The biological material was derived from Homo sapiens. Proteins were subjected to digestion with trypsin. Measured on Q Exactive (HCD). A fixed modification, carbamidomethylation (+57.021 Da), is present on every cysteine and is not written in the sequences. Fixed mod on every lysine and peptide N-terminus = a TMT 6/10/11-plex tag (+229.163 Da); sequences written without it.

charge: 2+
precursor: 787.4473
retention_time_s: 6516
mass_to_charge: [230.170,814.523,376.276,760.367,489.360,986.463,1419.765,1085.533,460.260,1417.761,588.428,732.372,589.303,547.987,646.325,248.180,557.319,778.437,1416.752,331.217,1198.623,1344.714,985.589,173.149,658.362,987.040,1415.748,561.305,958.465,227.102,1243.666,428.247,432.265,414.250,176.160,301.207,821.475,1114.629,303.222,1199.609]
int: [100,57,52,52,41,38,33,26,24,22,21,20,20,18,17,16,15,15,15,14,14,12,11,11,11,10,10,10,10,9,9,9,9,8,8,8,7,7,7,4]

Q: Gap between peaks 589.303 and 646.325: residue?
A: The separation is 57.022, consistent with glycine (G) at residue mass 57.021.

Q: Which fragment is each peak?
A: y_1 at 376.276, y_2 at 489.360, y_3 at 588.428, y_5 at 814.523, y_7 at 985.589, y_8 at 1114.629, y_9 at 1243.666, b_1 at 331.217, b_2 at 460.260, b_3 at 589.303, b_4 at 646.325, b_5 at 760.367, b_7 at 986.463, b_8 at 1085.533, b_9 at 1198.623, a_1 at 303.222, a_2 at 432.265, a_3 at 561.305, a_5 at 732.372, a_7 at 958.465, precursor-H2O 2+ at 778.437, internal PE at 227.102, tag ion at 230.170

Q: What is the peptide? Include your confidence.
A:
- TEEGNPEVLK | 0.99

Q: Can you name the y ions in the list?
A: y1, y2, y3, y5, y7, y8 and y9.

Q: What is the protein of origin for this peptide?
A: Son of sevenless homolog 1 (SOS1, Q07889), residues 940 to 949.